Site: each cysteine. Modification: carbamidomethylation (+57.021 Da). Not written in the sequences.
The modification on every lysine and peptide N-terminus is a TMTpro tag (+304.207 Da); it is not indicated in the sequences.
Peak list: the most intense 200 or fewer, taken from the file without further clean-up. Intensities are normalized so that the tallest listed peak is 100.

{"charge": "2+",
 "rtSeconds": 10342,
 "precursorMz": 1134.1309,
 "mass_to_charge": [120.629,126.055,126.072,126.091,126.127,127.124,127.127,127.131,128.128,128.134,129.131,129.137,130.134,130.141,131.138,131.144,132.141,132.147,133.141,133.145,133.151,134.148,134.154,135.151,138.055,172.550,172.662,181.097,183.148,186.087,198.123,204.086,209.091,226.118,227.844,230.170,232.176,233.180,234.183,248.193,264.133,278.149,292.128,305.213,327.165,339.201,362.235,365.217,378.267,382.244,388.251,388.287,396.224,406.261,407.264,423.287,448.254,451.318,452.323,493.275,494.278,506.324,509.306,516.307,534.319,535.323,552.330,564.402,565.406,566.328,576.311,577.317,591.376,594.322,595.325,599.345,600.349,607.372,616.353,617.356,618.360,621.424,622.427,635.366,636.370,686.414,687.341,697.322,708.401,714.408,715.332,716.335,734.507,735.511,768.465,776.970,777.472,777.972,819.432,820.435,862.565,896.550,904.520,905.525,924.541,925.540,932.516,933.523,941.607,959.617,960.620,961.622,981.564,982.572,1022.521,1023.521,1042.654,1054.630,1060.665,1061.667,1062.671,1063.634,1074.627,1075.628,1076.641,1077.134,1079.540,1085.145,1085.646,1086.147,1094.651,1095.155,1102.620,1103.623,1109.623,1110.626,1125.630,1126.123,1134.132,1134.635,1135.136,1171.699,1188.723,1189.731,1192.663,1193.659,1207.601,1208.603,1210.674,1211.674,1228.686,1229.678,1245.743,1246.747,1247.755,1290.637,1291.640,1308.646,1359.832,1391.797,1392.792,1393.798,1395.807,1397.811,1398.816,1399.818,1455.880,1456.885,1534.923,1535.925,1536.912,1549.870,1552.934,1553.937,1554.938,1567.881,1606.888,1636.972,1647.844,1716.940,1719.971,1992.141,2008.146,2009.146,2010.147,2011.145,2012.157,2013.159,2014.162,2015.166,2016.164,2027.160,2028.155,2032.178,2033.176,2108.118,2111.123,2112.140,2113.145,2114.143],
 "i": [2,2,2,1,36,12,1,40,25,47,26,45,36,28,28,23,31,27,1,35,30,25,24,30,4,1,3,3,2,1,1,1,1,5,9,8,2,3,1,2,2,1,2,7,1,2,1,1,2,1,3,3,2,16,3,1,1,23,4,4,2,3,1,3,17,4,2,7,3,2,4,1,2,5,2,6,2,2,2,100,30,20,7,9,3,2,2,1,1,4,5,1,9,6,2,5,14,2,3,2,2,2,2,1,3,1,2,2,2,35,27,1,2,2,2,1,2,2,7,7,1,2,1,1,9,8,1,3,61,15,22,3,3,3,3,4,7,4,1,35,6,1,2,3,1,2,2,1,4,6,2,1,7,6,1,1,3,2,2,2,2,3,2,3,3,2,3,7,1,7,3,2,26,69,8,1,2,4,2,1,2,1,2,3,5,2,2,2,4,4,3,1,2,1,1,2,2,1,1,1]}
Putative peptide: TQT(+79.97)PPLGQTPQLGLK (prob. 0.99)
PTMs: phosphorylation on T3
Molecular formula: C86[13C]14H170N21[15N]4O31P
Precursor error: -4.9 ppm
Intensity explained: 68%
Protein match: Eukaryotic translation initiation factor 4 gamma 2 (EIF4G2, P78344)
Order taken from the database: P5-L6
Fragment matches:
- y1, 451.32
- y2, 564.40
- y3, 621.42
- y4, 734.51
- y5, 862.57
- y6, 959.62
- y7, 1060.67
- y8, 1188.72
- y9, 1245.74
- y11, 1455.88
- y12, 1552.93
- y12++, 776.97
- b1, 406.26
- b2, 534.32
- b3, 715.33
- b6, 1022.52
- b7, 1079.54
- b8, 1207.60
- b9, 1308.65
- y7-H2O, 1042.65
- y8-NH3, 1171.70
- y12-H2O, 1534.92
- b2-H2O, 516.31
- b3-H3PO4, 617.36
- b3-H2O, 697.32
- b4-H3PO4, 714.41
- b6-H3PO4, 924.54
- b7-H3PO4, 981.56
- b8-H3PO4, 1109.62
- b9-H3PO4, 1210.67
- b9-H2O, 1290.64
- a1, 378.27
- a2, 506.32
- a3, 687.34
- precursor-H3PO4++, 1085.15
- precursor-NH3++, 1125.63
- precursor++, 1134.13
- internal GQ, 186.09
- internal PQ-CO, 198.12
- internal PQ, 226.12
- internal QTP, 327.17
- internal PQL, 339.20
- internal PPLG, 365.22
- internal PLGQ, 396.22
- internal PPLGQ, 493.28
- internal PQLGL, 509.31
- internal PPLGQT, 594.32
- whole tag, 305.21
- reporter ion, 126.13
- reporter ion, 127.12
- reporter ion, 127.13
- reporter ion, 127.13
- reporter ion, 128.13
- reporter ion, 128.13
- reporter ion, 129.13
- reporter ion, 129.14
- reporter ion, 130.13
- reporter ion, 130.14
- reporter ion, 131.14
- reporter ion, 131.14
- reporter ion, 132.14
- reporter ion, 132.15
- reporter ion, 133.14
- reporter ion, 133.15
- reporter ion, 133.15
- reporter ion, 134.15
- reporter ion, 134.15
- reporter ion, 135.15
- b1 13C, 407.26
- y1 13C, 452.32
- internal PPLGQ 13C, 494.28
- b2 13C, 535.32
- y2 13C, 565.41
- internal PPLGQT 13C, 595.33
- b3-H3PO4 13C, 618.36
- y3 13C, 622.43
- b3 13C, 716.34
- y4 13C, 735.51
- b6-H3PO4 13C, 925.54
- y6 13C, 960.62
- y6 13C2, 961.62
- b7-H3PO4 13C, 982.57
- b6 13C, 1023.52
- y7 13C, 1061.67
- y7 13C2, 1062.67
- b8-H3PO4 13C, 1110.63
- precursor-NH3++ 13C, 1126.12
- b8 13C, 1208.60
- b9-H3PO4 13C, 1211.67
- y9 13C, 1246.75
- y9 13C2, 1247.76

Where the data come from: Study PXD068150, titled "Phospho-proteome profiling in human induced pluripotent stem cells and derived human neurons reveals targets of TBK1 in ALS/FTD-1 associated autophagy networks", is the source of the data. Organism: Homo sapiens. Sample conditions: method: TMTpro 18-plex, Orbitrap HCD MS2. Digest: trypsin. Precursor fragmentation: HCD.